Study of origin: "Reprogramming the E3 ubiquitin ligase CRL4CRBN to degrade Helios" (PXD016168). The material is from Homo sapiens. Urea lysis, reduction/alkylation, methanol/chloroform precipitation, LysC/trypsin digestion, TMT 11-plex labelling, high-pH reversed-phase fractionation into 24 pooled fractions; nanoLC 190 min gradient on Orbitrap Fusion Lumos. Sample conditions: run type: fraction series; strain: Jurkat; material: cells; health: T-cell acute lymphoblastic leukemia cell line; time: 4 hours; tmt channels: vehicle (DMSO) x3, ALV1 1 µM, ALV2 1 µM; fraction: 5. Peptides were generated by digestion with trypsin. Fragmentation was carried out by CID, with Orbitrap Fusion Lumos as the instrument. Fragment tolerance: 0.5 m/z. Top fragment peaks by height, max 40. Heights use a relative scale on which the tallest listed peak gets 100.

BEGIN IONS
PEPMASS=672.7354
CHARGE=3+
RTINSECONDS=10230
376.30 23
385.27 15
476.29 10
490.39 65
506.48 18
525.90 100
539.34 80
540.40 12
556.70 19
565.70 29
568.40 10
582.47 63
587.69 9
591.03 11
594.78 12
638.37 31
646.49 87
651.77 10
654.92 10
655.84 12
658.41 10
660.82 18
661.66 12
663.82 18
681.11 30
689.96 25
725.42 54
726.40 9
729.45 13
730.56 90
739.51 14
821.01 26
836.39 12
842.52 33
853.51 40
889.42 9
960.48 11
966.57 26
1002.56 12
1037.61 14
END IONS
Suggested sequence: (+229.16)-VTVEALHALQSVYK(+229.16) [very strong]
Calculated mass: 2015.1821 Da; Error: +1.1 ppm; Intensity explained: 77%; Bonds covered: 10 of 13; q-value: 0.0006; Protein: Protein fantom (RPGRIP1L, Q68CZ1); Species: Homo sapiens; Order taken from the database: V1-E4
Explained peaks: 525.90 = b8++ | 730.56 = b12-H2O++ | 646.49 = b10++ | 539.34 = y2+ | 490.39 = b7++ | 582.47 = b9++ | 725.42 = y4+ | 853.51 = y5+ | 842.52 = b6+ | 638.37 = y3+ | 681.11 = b11-H2O++ | 966.57 = y6+ | 821.01 = b13++ | 689.96 = b11++ | 376.30 = y1+ | 1037.61 = y7+ | 739.51 = b12++ | 729.45 = b5+ | 540.40 = y2+ iso1 | 658.41 = b4+ | 726.40 = y4+ iso1